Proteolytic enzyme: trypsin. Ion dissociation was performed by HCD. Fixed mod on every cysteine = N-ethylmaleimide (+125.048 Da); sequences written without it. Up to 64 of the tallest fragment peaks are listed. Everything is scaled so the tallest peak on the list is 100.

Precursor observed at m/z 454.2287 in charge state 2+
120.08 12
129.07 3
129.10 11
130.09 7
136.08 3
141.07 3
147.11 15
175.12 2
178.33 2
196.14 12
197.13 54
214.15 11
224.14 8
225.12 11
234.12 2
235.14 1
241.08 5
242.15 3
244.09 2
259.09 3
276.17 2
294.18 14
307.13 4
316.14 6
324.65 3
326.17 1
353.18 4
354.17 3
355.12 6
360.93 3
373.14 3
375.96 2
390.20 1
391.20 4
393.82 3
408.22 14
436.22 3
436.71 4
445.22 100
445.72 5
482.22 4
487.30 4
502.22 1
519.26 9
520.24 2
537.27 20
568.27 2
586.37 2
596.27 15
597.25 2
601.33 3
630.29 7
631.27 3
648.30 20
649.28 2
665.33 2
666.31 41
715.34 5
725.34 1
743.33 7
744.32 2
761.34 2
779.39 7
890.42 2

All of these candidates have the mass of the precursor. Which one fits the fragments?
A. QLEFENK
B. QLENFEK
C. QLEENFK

Option C, QLEENFK. Matched b and y ions stand at 7 for A, 7 for B and 9 for C.

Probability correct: 0.99
Matched peaks: 445.22 parent-H2O^2 | 666.31 y5 | 648.30 y5-H2O | 537.27 y4 | 147.11 y1 | 596.27 b5-H2O | 408.22 y3 | 294.18 y2 | 120.08 imm F | 129.10 y1-H2O | 225.12 b2-NH3 | 214.15 a2 | 519.26 y4-H2O | 224.14 b2-H2O | 130.09 y1-NH3 | 779.39 y6 | 743.33 b6-H2O | 355.12 int(EEN-H2O) | 445.72 parent-NH3^2 | 241.08 int(EE-H2O) | 353.18 b3-H2O | 391.20 y3-NH3 | 482.22 b4-H2O | 354.17 b3-NH3 | 373.14 int(EEN) | 242.15 b2 | 259.09 int(EE) | 324.65 y5-H2O^2 | 520.24 y4-NH3 | 649.28 y5-NH3 | 761.34 b6 | 276.17 y2-H2O | 244.09 int(EN) | 597.25 b5-NH3 | 744.32 b6-NH3 | 390.20 y6^2